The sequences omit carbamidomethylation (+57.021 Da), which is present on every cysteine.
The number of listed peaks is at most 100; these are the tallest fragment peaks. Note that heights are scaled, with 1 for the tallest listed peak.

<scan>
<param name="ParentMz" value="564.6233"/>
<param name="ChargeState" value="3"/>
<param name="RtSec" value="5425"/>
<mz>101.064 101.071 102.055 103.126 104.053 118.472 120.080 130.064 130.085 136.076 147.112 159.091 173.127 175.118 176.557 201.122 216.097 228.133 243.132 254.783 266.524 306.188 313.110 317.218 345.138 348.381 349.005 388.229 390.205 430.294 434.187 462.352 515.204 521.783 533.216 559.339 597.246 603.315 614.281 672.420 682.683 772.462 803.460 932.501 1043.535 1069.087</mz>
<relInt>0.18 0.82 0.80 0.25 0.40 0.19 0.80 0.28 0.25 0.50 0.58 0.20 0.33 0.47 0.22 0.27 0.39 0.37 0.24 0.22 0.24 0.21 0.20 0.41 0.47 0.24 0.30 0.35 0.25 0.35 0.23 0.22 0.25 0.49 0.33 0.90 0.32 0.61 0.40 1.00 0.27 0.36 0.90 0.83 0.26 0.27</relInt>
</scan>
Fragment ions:
- y(1) +K, 147.11
- y(3) +AV, 317.22
- y(4) +L, 430.29
- y(5) +E, 559.34
- y(6) +L, 672.42
- y(7) +M, 803.46
- y(8) +E, 932.50
- b(2) +TN, 216.10
- b(3) +E, 345.14
- b(5) +ST, 533.22
- y(1)-NH3, 130.09
- y(9)-NH3, 1043.54
- y(9)-H2O^2, 521.78
- b(5)-H2O, 515.20
- b(6)-H2O, 614.28
- int(TV-CO), 173.13
- int(TV), 201.12
- int(VQ), 228.13
- int(LE), 243.13
- Imm-Q, 101.07
- Imm-E, 102.06
- Imm-M, 104.05
Leading candidate: TNESTVQEMLELAVK
Conf.: confident, 99%
Modified residues: none; Elemental formula: C71H122N18O27S; Error: +2.0 ppm; Intensity explained: 60%

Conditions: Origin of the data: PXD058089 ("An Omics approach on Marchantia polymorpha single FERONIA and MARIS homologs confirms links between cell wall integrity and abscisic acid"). Organism: Marchantia polymorpha. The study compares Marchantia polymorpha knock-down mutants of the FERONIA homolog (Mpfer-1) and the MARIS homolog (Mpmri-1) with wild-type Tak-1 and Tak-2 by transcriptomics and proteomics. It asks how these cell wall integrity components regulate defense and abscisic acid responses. Sample conditions: run type: fraction series; material: thallus with rhizoids; pooled conditions: Tak-1, Tak-2, Mpfer-1, Mpmri-1; extract: strong cation exchange fractionation; fraction: SCX fraction 6. Proteolytic enzyme: trypsin. Instrument used: Q Exactive Plus. Fragmentation used: HCD.